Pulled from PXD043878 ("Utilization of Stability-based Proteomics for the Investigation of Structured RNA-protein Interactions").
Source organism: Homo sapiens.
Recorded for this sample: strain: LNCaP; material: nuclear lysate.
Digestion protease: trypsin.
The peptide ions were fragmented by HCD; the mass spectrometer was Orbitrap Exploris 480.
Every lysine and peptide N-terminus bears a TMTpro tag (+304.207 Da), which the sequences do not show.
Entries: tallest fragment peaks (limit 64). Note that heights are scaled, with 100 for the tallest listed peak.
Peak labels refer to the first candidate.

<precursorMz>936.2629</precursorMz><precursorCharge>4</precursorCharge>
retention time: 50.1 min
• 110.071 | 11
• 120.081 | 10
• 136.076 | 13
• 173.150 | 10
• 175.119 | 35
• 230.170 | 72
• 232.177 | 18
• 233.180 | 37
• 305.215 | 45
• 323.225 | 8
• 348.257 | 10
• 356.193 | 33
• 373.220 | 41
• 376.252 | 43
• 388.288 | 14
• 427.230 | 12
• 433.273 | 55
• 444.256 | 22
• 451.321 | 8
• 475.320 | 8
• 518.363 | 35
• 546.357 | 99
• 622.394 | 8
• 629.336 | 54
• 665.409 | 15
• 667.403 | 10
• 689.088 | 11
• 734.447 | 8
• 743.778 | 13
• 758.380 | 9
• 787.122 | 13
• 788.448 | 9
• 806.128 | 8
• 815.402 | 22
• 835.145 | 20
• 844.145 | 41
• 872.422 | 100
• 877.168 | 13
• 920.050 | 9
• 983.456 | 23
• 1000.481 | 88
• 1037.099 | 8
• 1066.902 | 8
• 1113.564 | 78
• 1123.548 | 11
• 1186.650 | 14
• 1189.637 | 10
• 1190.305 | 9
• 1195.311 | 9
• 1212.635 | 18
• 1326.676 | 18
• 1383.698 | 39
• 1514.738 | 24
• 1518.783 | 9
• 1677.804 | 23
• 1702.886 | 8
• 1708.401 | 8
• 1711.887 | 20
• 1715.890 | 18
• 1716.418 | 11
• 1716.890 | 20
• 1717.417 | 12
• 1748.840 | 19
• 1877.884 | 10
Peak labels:
y1 175.119
y3 373.220
y4 444.256
y6 629.336
y7 758.380
y8 815.402
y9 872.422
y10 1000.481
y11 1113.564
y12 1212.635
y13 1326.676
y14 1383.698
y15 1514.738
y16 1677.804
y17 1748.840
y18 1877.884
b1 376.252
b2 433.273
b3 546.357
b7(2+) 667.403
b9(3+) 622.394
b10(3+) 665.409
b11(3+) 689.088
b13(3+) 787.122
b14(3+) 806.128
b15(3+) 844.145
b16(3+) 877.168
y3-NH3 356.193
y4-NH3 427.230
y10-NH3 983.456
a1 348.257
a3 518.363
int PKEE 788.448
Y immonium 136.076
intact tag 305.215
Leading candidate: AGIPKEEVKEAYMGNVLQGGEGQAPTR
Assignment confidence: confident
Also possible: none close
Modifications: only the fixed ones
Elemental formula: C145[13C]21H272N38[15N]6O50S
Calculated monoisotopic mass: 3741.0341 Da
Precursor mass error: -3.1 ppm
Explained intensity: 72%
Backbone bonds with an ion: 20 of 26
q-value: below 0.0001
Protein: Acetyl-CoA acetyltransferase, mitochondrial (ACAT1, P24752)
Organism: Homo sapiens
Observed mass: 3741.022 Da
Residues the ladder does not order: P4-E7, V8-K9, G22-Q23, P25-T26